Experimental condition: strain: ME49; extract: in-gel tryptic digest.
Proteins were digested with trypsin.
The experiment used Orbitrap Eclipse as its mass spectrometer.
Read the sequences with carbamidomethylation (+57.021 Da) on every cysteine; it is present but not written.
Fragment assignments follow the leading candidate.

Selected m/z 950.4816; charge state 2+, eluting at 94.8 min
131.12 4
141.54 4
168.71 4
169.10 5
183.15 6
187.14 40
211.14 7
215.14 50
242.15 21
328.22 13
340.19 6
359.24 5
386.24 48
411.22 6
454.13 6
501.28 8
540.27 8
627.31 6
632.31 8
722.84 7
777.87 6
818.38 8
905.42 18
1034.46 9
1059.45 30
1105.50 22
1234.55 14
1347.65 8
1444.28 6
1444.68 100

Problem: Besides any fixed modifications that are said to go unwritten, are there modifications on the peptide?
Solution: Nope.

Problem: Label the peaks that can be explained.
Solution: 386.24 y4; 632.31 y6; 818.38 y7; 905.42 y8; 1034.46 y9; 1105.50 y10; 1234.55 y11; 1444.68 y13; 722.84 y13^2; 215.14 b2; 328.22 b3; 777.87 y14-H2O^2; 187.14 a2; 169.10 int PA; 183.15 int PL-CO; 211.14 int PL; 242.15 int LQ; 340.19 int PLE; 411.22 int PLEA; 540.27 int PLEAE

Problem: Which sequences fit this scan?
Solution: TILQPLEAESWMDPAAK
Confidence in the match: secure

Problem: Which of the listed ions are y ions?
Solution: y4, y6, y7, y8, y9, y10, y11 and y13.